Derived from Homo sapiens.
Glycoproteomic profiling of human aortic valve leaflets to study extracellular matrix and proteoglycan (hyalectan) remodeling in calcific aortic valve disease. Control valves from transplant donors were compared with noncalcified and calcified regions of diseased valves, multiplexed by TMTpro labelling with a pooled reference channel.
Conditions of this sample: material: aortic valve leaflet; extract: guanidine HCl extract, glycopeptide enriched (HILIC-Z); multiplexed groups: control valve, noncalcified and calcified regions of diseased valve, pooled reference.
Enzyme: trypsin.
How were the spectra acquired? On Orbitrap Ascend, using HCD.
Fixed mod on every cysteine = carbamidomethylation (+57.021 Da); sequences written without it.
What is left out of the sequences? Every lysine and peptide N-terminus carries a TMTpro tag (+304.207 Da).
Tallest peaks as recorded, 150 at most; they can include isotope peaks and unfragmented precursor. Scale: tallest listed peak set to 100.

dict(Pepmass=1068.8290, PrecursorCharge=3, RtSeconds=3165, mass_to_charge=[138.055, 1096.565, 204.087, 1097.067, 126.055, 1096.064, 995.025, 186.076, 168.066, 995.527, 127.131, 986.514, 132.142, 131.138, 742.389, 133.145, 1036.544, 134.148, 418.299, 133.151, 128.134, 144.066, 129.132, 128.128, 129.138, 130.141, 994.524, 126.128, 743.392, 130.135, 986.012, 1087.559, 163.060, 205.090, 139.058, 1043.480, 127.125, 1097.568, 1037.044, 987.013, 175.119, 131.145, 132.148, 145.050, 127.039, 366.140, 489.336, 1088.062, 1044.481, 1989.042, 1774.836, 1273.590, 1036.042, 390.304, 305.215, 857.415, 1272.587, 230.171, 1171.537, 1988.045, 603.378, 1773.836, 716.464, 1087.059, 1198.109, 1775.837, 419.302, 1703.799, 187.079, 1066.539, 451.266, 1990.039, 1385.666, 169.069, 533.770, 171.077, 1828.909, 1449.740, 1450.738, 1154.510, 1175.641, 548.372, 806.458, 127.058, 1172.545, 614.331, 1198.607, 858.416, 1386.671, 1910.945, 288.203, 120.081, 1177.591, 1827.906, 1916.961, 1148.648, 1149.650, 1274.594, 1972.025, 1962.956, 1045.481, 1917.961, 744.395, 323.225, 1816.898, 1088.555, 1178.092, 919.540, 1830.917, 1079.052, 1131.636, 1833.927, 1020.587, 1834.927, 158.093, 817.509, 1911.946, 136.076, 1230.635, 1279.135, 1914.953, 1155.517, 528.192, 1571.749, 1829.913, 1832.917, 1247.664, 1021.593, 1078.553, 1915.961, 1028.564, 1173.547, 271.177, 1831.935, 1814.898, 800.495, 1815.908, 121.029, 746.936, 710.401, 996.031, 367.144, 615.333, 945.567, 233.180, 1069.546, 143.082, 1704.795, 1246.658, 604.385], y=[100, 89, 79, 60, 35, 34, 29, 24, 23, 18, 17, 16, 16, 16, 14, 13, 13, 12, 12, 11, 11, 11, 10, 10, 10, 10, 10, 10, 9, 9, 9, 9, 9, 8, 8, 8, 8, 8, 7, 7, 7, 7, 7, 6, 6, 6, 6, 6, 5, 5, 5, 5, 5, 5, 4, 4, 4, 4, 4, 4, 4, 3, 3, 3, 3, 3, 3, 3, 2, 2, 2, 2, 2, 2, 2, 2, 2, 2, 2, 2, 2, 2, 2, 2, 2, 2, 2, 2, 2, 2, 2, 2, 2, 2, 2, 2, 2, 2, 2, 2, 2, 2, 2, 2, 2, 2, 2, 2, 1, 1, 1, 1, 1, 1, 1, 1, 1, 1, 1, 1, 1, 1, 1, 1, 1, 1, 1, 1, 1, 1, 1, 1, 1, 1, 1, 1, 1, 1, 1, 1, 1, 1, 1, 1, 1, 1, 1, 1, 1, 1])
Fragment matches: y1 +R (175.119), y2 +L (288.203), y3 +Y (451.266), y4 +Y (614.331), y5 +Q (742.389), y6 +D (857.415), y8 +GE (1043.480), y9 +Q (1171.537), y10 +T (1272.587), y11 +L (1385.666), b1 +L (418.299), b2 +A (489.336), b3 +N (603.378), b4 +L (716.464), b5 +T (817.509), b8 +QGE (1131.636), y1-NH3 (158.093), y2-NH3 (271.177), y9-NH3 (1154.510), a1 (390.304), HexNAc fragment oxonium (138.055), HexNAc fragment oxonium (144.066), HexNAc-2H2O oxonium (168.066), HexNAc-H2O oxonium (186.076), HexNAc oxonium (204.087), HexHexNAc oxonium (366.140), Hex2HexNAc oxonium (528.192), Y0++ (994.524), Y1++ (1096.064), Y0 (1988.045), Y immonium (136.076), cleaved tag (305.215), reporter ion (126.128), reporter ion (127.125), reporter ion (127.131), reporter ion (128.128), reporter ion (128.134), reporter ion (129.132), reporter ion (129.138), reporter ion (130.135), reporter ion (130.141), reporter ion (131.138), reporter ion (131.145), reporter ion (132.142), reporter ion (132.148), reporter ion (133.145), reporter ion (133.151), reporter ion (134.148), HexNAc fragment oxonium 13C (139.058), HexNAc-2H2O oxonium 13C (169.069), HexNAc-H2O oxonium 13C (187.079), HexNAc oxonium 13C (205.090), HexHexNAc oxonium 13C (367.144), b1 13C (419.302), b3 13C (604.385), y4 13C (615.333), y5 13C (743.392), y5 13C2 (744.395), y6 13C (858.416), y8 13C (1044.481), y8 13C2 (1045.481), y9-NH3 13C (1155.517), y9 13C (1172.545), y9 13C2 (1173.547), y10 13C (1273.590), y10 13C2 (1274.594), y11 13C (1386.671), Y0 13C (1989.042), Y0 13C2 (1990.039)
What it could be:
1) LAN(HexNAc2Hex5)LTQGEDQYYLR - 90%
Calculated mass: 3203.4564 Da; Precursor error: +2.7 ppm; Share of listed intensity explained: 59%; Backbone bonds with an ion: 12 of 13; From protein: Clusterin (CLU, P10909); Residues: 372-385; Measured neutral mass: 3203.465 Da